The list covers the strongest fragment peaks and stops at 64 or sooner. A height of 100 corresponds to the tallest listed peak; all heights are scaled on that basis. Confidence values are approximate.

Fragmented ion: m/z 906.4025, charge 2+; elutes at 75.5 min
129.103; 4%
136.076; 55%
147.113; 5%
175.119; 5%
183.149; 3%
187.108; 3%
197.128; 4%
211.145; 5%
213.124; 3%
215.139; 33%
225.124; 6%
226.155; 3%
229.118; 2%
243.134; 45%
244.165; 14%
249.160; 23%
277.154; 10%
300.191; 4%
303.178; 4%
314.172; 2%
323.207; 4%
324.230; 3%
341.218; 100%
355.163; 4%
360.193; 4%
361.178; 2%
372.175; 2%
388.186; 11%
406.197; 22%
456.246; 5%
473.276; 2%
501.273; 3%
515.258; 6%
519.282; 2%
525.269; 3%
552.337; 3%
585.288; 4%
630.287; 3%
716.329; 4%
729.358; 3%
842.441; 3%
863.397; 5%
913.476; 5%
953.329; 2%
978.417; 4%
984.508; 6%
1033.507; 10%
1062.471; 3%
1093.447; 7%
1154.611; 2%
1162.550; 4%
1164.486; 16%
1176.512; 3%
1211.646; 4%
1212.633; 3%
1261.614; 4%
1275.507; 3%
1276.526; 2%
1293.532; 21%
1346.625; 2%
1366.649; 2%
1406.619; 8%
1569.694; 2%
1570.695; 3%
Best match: ELYIEADDFMEDPPK
Match confidence: near certain
Modified residues: none
Elemental formula: C81H118N16O29S
Calculated mass: 1810.7971 Da
Precursor mass error: -3.7 ppm
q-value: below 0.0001
Matched peaks: 147.11 is y1 +K; 244.17 is y2 +P; 341.22 is y3 +P; 456.25 is y4 +D; 585.29 is y5 +E; 716.33 is y6 +M; 863.40 is y7 +F; 978.42 is y8 +D; 1093.45 is y9 +D; 1164.49 is y10 +A; 1293.53 is y11 +E; 1406.62 is y12 +I; 243.13 is b2 +EL; 406.20 is b3 +Y; 519.28 is b4 +I; 129.10 is y1-H2O; 226.16 is y2-H2O; 323.21 is y3-H2O; 225.12 is b2-H2O; 388.19 is b3-H2O; 501.27 is b4-H2O; 215.14 is a2; 249.16 is int LY-CO; 277.15 is int LY; 314.17 is int IEA; 136.08 is immonium Y

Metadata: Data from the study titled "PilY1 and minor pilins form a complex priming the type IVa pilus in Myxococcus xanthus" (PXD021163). Taxon: Myxococcus xanthus DK 1622. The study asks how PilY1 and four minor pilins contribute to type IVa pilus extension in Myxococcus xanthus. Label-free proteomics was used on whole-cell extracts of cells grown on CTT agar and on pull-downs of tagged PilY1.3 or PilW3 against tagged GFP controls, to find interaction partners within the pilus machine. The digestion used trypsin. Recorded on Q Exactive.